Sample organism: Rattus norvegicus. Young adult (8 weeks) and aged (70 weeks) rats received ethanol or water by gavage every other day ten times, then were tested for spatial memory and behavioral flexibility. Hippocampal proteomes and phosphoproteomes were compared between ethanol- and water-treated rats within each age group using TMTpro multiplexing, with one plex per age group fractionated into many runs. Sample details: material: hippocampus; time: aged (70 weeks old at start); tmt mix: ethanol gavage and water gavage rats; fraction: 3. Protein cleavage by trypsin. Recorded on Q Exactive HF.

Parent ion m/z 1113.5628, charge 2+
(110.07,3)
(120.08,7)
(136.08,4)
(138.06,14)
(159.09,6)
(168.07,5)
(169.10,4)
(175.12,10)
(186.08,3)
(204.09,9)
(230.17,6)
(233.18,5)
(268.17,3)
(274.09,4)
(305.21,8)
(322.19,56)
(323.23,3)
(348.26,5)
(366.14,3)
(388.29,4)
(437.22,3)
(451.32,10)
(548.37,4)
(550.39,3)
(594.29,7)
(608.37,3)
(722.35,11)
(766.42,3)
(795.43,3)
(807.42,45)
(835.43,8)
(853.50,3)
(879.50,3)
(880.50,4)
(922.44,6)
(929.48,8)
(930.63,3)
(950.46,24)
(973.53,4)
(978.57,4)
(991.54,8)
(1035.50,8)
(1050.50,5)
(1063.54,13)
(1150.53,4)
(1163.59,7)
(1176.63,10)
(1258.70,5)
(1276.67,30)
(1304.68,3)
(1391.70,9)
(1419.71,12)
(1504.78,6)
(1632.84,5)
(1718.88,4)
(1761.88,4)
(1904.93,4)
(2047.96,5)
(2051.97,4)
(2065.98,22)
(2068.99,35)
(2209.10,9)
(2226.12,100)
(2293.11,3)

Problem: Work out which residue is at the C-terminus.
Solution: Arginine, i.e. R.

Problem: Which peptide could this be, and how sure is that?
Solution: [+304.2071]-C[+57.0215]EQLDLLQDWLADFR (firm)

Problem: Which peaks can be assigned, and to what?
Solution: 175.12 [y1], 322.19 [y2], 437.22 [y3], 807.42 [y6], 922.44 [y7], 1050.50 [y8], 1163.59 [y9], 1276.67 [y10], 1391.70 [y11], 1504.78 [y12], 1632.84 [y13], 1761.88 [y14], 594.29 [b2], 722.35 [b3], 835.43 [b4], 950.46 [b5], 1063.54 [b6], 1176.63 [b7], 1304.68 [b8], 1419.71 [b9], 1718.88 [b11], 1904.93 [b13], 2226.12 [p], 120.08 [imm. F], 159.09 [imm. W], 305.21 [cleaved tag]